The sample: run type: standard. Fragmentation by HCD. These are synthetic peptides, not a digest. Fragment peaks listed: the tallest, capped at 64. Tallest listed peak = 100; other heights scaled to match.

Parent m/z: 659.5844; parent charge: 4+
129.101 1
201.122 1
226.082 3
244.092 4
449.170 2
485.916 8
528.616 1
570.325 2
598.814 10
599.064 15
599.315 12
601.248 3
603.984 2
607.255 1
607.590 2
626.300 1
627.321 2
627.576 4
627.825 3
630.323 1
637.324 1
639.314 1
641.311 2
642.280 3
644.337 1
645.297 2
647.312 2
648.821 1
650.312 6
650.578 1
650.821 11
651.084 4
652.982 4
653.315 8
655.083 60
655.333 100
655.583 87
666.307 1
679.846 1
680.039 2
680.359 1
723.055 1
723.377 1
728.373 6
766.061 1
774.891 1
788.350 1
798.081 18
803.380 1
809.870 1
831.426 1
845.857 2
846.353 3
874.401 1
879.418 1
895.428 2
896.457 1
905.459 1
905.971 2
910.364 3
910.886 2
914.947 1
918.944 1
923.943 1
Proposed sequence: ENPEEKVPEKPPTPKESPHFYR
Posterior probability: 0.60
Neutral mass: 2634.308 Da
Identified fragments: 226.082 = b2-H2O; 244.092 = b2; 485.916 = y12+++; 528.616 = y13+++; 598.814 = y20++++; 599.064 = y20++++ iso1; 599.315 = y20++++ iso2; 603.984 = y15+++; 627.321 = y21++++; 627.576 = y21++++ iso1; 627.825 = y21++++ iso2; 630.323 = b11-H2O++; 655.083 = parent-H2O++++; 655.333 = parent-NH3++++; 655.583 = parent-NH3++++ iso1; 679.846 = y11++; 680.359 = internal-PEEKVP; 728.373 = y12++; 798.081 = y20+++; 896.457 = y15-H2O++; 905.459 = y15++